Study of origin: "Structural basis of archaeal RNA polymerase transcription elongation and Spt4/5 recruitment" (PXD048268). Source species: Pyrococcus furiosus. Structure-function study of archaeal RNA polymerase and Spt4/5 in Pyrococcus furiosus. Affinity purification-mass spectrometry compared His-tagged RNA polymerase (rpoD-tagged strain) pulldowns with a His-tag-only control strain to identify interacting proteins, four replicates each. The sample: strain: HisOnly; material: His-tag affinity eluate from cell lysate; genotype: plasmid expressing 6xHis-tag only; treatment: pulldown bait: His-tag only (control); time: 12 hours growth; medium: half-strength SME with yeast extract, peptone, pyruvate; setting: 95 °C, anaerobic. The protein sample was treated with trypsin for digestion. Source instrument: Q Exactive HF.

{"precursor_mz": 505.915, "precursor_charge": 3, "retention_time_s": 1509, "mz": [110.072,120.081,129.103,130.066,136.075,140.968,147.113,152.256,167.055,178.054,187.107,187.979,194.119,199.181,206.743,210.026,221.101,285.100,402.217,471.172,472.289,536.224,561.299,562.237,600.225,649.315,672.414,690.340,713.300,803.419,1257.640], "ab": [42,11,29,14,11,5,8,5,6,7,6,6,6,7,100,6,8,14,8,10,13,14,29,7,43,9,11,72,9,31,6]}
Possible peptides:
#1 HM(+15.99)WEIIEEREK, 0.99
Mods: oxidation on M2; Molecular formula: C66H102N18O21S; Monoisotopic mass: 1514.7188 Da; Explained intensity: 60%; Bonds covered: 7 of 10; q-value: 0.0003; Measured neutral mass: 1514.723 Da; Order not fixed by the main ion series: H1-M2, E8-E10
Peak labels:
y1 147.113
y4 561.299
y5 690.340
y6 803.419
y6++ 402.217
b2 285.100
b3 471.172
b4 600.225
b5 713.300
y1-H2O 129.103
y2-NH3++ 130.066
b2-CH4SO 221.101
b4-CH4SO 536.224
imm. H 110.072